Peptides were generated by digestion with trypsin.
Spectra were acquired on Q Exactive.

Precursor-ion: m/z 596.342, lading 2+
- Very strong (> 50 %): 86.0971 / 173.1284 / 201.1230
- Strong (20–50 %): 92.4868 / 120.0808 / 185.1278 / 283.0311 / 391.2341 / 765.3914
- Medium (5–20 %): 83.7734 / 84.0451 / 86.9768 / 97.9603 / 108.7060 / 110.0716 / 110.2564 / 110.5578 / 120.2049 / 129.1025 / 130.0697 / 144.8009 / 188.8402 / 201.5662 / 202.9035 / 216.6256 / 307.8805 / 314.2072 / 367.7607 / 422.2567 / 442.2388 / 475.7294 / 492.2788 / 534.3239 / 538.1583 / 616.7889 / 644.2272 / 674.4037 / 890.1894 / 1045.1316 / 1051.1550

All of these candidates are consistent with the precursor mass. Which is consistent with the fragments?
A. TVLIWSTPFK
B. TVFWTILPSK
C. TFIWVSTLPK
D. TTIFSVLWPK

The answer is A. A count of matched b and y ions gives 5 for A, 1 for B, 0 for C and 0 for D.

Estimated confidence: 99%
Peak annotations: 86.0971: immonium L/I, 120.0808: immonium F, 129.1025: y1-H2O, 173.1284: a2, 201.1230: b2, 314.2072: b3, 391.2341: y3, 492.2788: y4, 765.3914: y6